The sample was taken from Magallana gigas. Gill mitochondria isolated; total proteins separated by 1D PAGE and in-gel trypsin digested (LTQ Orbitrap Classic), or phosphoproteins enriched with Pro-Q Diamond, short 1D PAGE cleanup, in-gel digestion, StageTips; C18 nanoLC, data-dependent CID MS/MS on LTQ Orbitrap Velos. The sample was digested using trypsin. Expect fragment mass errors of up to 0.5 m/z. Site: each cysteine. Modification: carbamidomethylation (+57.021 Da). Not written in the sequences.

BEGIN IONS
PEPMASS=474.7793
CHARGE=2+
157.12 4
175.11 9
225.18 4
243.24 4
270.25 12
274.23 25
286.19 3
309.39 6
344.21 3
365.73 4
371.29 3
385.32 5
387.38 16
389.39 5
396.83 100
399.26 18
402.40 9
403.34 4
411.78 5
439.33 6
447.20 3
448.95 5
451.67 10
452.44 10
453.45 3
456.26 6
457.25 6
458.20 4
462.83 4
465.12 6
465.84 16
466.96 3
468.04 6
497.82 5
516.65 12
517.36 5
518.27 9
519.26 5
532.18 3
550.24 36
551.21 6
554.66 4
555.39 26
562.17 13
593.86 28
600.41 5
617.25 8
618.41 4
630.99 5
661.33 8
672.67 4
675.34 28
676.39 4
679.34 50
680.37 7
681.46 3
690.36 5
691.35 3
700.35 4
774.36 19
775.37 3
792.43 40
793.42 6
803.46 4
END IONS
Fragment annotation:
y1	175.11
y2	274.23
y3	387.38
y4	550.24
y5	679.34
y6	792.43
y6++	396.83
b3	270.25
b4	399.26
b5	562.17
b6	675.34
b7	774.36
y5-H2O	661.33
precursor-H2O++	465.84
y4 M+1	551.21
b6 M+1	676.39
y5 M+1	680.37
y6 M+1	793.42
Peptide: GVIEYLVR (prob. 99%)
Modifications: none; Calculated mass: 947.5440 Da; Intensity explained: 60%; Observed mass: 947.544 Da; Order not shown by the fragments: G1-V2